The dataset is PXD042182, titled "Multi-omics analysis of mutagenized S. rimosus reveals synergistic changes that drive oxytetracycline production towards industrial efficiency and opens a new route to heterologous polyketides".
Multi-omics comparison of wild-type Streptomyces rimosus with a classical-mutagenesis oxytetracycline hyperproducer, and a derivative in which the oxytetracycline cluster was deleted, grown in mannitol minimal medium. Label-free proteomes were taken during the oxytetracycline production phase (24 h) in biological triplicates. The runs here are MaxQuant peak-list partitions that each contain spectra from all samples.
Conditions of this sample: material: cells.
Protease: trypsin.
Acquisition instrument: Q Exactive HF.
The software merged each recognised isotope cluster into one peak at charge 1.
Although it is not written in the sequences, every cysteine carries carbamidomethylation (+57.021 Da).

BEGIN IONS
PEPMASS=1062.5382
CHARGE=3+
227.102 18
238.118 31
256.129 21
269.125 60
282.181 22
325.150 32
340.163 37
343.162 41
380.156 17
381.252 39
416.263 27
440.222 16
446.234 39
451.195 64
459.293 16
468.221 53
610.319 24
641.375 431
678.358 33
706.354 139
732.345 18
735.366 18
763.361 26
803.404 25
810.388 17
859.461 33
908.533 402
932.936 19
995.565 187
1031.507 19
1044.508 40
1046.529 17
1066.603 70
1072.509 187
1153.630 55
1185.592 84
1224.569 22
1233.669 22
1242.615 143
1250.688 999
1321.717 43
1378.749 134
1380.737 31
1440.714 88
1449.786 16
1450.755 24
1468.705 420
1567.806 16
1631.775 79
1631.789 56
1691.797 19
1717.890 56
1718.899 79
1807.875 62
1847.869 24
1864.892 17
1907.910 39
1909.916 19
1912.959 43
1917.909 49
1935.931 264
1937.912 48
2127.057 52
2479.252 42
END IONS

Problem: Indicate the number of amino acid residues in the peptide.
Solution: 33 residues.

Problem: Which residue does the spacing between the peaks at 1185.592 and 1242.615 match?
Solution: The gap is 57.023, which matches glycine (G), residue mass 57.021.

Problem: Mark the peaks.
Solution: 416.263: y(3) | 641.375: y(6) | 908.533: y(9) | 995.565: y(10) | 1066.603: y(11) | 1153.630: y(12) | 1250.688: y(13) | 1321.717: y(14) | 1378.749: y(15) | 1449.786: y(16) | 1717.890: y(19) | 859.461: y(19)++ | 446.234: b(4) | 706.354: b(6) | 803.404: b(7) | 1072.509: b(10) | 1185.592: b(11) | 1242.615: b(12) | 1468.705: b(14) | 1807.875: b(18) | 1864.892: b(19) | 932.936: b(19)++ | 1935.931: b(20) | 1233.669: y(13)-NH3 | 1847.869: b(19)-NH3 | 1917.909: b(20)-H2O | 1440.714: b(31)-H2O++ | 678.358: a(6) | 1044.508: a(10) | 227.102: int PE | 238.118: int APS-H2O | 256.129: int APS | 269.125: int PGN | 340.163: int PGNA | 343.162: int GDLG | 468.221: int PGNAGA | 1718.899: y(19) iso1

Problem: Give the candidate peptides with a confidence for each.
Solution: STTRPYPPGDLGPEPGNAGAPSASPAVPAGQIR
Confidence: near certain